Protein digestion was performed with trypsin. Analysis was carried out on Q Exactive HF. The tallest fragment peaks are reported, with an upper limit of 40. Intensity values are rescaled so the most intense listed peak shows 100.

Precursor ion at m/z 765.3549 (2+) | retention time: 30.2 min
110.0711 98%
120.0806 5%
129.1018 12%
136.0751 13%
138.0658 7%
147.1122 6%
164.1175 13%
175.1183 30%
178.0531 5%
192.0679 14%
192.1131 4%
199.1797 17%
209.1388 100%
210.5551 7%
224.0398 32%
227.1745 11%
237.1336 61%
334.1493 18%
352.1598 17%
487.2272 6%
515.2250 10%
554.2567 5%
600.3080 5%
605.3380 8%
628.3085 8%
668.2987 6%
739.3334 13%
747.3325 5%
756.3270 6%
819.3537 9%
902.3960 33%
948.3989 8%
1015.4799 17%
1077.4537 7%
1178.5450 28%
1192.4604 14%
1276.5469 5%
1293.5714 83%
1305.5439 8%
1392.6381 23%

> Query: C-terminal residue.
Arginine [R].

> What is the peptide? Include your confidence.
HVDYLYANSYER
Certainty: 0.99

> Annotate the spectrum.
{"y1": 175.12, "y4": 554.26, "y5": 668.30, "y6": 739.33, "y7": 902.40, "y8": 1015.48, "y9": 1178.55, "y10": 1293.57, "y11": 1392.64, "b2": 237.13, "b3": 352.16, "b4": 515.23, "b5": 628.31, "y10-NH3": 1276.55, "b3-H2O": 334.15, "a2": 209.14, "a4": 487.23, "a5": 600.31, "immonium H": 110.07, "immonium Y": 136.08}

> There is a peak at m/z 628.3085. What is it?
Ion: b5. m/z: 628.3085. Corresponds to the first 5 residues (HVDYL), charge 1+.